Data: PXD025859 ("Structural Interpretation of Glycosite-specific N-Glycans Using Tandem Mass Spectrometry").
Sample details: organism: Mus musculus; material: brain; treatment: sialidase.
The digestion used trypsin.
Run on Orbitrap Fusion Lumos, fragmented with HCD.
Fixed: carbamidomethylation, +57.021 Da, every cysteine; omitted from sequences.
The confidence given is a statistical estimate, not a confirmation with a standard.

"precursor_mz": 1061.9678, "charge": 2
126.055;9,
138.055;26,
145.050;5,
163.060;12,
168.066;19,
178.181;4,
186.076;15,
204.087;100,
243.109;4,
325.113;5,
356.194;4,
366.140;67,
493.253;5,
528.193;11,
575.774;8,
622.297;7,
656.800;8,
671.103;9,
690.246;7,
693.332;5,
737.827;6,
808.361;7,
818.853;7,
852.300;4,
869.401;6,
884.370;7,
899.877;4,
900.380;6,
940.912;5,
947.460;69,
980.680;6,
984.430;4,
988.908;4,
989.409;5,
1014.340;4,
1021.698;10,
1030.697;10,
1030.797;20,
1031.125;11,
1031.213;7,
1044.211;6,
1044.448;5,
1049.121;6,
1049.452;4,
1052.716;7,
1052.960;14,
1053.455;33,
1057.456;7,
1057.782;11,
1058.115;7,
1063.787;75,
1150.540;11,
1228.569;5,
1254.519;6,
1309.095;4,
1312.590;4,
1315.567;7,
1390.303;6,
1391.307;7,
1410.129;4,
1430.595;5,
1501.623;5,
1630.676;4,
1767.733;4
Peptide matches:
  NQIHEADTTEDQSGTSFDK	secure, 99%
Mods: none
Theoretical neutral mass: 2121.9087 Da
Matched intensity: 18%
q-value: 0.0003
Termini: one end was not made by the enzyme
Order not fixed by the main ion series: N1-Q2, T8-E10, Q12-D18
Fragment annotation: b_2 (243.109), b_3 (356.194), b_4 (493.253), b_5 (622.297), b_6 (693.332), b_7 (808.361), y_8 (869.401), y_16(2+) (884.370), y_17(2+) (940.912), y_9 (984.430), b_18(2+) (988.908), b_18(2+) M+1 (989.409), precursor-18(2+) (1052.960), precursor-17(2+) (1053.455), b_11 (1254.519), y_12 (1315.567), y_13 (1430.595), y_14 (1501.623), y_15 (1630.676), y_16 (1767.733)